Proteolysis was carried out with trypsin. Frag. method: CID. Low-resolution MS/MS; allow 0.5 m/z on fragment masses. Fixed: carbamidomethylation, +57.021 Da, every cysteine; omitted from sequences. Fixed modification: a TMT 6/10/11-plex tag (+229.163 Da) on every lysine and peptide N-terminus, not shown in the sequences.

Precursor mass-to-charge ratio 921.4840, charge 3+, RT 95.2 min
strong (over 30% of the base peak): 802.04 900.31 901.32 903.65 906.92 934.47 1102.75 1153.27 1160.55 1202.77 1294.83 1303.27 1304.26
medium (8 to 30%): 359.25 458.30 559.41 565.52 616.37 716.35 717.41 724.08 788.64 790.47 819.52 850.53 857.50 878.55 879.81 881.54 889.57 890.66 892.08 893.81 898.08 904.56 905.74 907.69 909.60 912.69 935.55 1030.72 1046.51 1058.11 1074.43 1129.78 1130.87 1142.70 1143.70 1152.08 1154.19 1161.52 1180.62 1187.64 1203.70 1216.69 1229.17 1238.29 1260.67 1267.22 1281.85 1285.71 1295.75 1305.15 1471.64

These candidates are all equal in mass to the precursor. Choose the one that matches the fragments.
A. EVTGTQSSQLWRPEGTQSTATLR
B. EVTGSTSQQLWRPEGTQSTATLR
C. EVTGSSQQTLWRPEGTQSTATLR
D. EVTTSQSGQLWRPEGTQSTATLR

EVTGSSQQTLWRPEGTQSTATLR, option C.

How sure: 99%
Peak labels: y21^2+ (1153.27), y22^2+ (1202.77), y11 (1160.55), b12^2+ (802.04), y20^2+ (1102.75), y9 (934.47), b22^2+ (1294.83), y11 iso1 (1161.52), b20^2+ (1187.64), b17^2+ (1058.11), b21^2+ (1238.29), b2 (458.30), b1 (359.25), y9 iso1 (935.55), b21-H2O^2+ (1229.17), b22-H2O^2+ (1285.71), b19^2+ (1152.08), b3 (559.41), b8 (1046.51), b11^2+ (724.08), b6 (790.47), b4 (616.37), b10 (1260.67), y18^2+ (1030.72), y19^2+ (1074.43)